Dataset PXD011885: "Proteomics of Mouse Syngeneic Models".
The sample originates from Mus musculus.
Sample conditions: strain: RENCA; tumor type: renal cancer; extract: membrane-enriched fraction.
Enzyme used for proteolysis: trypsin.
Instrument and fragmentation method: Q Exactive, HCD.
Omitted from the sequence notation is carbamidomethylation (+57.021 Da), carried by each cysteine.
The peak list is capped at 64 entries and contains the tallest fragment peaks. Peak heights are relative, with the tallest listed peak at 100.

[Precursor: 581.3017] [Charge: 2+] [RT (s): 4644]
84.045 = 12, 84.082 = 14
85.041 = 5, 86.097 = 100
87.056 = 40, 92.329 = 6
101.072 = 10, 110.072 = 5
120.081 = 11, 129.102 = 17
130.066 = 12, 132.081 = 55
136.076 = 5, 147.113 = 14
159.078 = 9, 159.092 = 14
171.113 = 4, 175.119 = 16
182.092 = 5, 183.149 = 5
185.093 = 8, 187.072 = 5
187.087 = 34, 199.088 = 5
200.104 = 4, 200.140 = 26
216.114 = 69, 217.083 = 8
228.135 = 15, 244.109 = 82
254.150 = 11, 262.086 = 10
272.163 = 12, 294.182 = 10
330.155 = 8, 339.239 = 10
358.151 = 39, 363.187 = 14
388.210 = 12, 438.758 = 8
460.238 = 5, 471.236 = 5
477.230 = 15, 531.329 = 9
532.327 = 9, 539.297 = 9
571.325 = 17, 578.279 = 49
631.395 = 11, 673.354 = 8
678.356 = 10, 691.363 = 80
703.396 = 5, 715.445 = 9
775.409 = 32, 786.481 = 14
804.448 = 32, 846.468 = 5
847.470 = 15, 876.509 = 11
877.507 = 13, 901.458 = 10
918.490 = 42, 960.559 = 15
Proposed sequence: GWNILTNSEK
Reliability: 0.99
Close rivals: none
Modifications: none | Mass error: +5.4 ppm | Matched intensity: 61% | Backbone bonds with an ion: 7 of 9 | Organism: Mus musculus
Marked peaks: 147.11 -> y1; 363.19 -> y3; 477.23 -> y4; 578.28 -> y5; 691.36 -> y6; 804.45 -> y7; 918.49 -> y8; 244.11 -> b2; 358.15 -> b3; 471.24 -> b4; 129.10 -> y1-H2O; 673.35 -> y6-H2O; 901.46 -> y8-NH3; 216.11 -> a2; 330.16 -> a3; 200.14 -> internal-NI-CO; 217.08 -> internal-SE; 228.14 -> internal-NI; 84.05 -> imm(E-H2O); 84.08 -> imm(K-NH3); 86.10 -> imm(L/I); 87.06 -> imm(N); 159.09 -> imm(W)